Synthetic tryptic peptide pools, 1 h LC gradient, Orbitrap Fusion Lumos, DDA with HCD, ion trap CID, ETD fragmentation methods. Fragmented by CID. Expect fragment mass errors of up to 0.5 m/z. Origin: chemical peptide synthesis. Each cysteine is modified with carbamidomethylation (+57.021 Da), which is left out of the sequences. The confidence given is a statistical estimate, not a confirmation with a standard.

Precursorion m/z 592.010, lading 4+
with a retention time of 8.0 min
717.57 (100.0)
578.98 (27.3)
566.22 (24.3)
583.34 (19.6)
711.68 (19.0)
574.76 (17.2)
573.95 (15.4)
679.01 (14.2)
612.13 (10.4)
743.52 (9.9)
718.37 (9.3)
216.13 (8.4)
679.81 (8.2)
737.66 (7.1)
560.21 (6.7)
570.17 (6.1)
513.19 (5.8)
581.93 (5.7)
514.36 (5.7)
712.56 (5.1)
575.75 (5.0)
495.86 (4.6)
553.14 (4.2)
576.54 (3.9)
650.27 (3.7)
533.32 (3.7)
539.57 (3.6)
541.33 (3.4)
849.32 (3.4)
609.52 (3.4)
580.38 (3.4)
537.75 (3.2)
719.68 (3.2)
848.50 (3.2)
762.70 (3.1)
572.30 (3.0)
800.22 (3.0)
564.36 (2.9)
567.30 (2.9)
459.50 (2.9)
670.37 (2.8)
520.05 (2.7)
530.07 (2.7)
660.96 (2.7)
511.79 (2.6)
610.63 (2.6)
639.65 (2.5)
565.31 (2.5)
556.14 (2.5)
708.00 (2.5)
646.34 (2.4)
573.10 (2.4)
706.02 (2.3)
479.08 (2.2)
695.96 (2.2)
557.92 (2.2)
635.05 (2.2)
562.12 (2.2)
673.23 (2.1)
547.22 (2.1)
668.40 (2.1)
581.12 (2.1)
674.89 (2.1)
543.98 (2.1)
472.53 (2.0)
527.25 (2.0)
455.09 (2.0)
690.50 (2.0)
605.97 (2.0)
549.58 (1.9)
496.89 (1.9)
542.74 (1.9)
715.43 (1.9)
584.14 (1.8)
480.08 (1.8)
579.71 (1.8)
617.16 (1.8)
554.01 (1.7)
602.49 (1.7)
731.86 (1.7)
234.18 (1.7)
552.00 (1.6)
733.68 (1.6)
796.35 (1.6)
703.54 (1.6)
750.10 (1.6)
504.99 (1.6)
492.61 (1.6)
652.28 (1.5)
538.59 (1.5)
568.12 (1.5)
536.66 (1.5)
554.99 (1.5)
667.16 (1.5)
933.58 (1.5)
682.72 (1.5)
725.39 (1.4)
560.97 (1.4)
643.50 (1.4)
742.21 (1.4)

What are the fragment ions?
b2	216.13
y4	513.19
y15+++	566.22
y5	650.27
y18+++	679.01
y19+++	717.57

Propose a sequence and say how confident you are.
1. SQDSDHPPSHDTQPGEHQKTH (99%)

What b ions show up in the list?
b2.

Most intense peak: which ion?
m/z 717.57, ion y19+++, the last 19 residues (DSDHPPSHDTQPGEHQKTH), charge 3+.